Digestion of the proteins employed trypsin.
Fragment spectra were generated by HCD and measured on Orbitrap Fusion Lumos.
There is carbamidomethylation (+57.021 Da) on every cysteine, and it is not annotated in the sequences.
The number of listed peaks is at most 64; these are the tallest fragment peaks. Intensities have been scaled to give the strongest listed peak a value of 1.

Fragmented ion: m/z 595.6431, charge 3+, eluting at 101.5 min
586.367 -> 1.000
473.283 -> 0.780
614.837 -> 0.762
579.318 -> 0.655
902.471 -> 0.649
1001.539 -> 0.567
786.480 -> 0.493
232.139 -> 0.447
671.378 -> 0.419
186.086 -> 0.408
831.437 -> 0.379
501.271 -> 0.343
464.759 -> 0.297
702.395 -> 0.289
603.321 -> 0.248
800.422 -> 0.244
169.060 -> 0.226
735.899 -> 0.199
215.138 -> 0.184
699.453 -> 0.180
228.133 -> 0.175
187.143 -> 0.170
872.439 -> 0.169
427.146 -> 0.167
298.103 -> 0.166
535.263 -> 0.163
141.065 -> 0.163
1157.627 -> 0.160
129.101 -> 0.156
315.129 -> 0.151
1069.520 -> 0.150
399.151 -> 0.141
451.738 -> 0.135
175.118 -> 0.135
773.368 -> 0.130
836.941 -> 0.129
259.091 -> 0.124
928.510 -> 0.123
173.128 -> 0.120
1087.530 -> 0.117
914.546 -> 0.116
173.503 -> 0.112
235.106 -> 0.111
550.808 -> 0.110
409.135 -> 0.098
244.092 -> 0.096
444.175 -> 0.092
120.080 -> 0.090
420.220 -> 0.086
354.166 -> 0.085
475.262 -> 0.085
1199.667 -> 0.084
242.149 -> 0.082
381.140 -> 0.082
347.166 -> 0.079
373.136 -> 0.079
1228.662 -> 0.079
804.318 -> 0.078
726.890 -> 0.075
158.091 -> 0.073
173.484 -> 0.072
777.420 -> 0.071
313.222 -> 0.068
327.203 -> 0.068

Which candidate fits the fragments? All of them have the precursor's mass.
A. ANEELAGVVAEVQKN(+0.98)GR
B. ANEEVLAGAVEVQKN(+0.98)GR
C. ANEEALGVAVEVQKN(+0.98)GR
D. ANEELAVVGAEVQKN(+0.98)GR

Chosen: A (ANEELAGVVAEVQKN(+0.98)GR). Matched fragment ions of the b and y series: 22 for A, 15 for B, 18 for C and 19 for D.

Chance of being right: 0.99
What each peak is: 158.091: a(2) | 169.060: b(2)-NH3 | 175.118: y(1) | 186.086: b(2) | 228.133: internal VQ | 232.139: y(2) | 242.149: internal LAG | 244.092: internal NE | 259.091: internal EE | 298.103: b(3)-NH3 | 315.129: b(3) | 327.203: internal AGVV | 347.166: y(3) | 373.136: internal NEE | 427.146: b(4)-NH3 | 444.175: b(4) | 451.738: y(8) 2+ | 475.262: y(4) | 501.271: y(9) 2+ | 550.808: y(10) 2+ | 579.318: y(11) 2+ | 603.321: y(5) | 614.837: y(12) 2+ | 671.378: y(13) 2+ | 702.395: y(6) | 726.890: y(14)-H2O 2+ | 735.899: y(14) 2+ | 800.422: y(15) 2+ | 831.437: y(7) | 902.471: y(8) | 1001.539: y(9) | 1157.627: y(11) | 1228.662: y(12)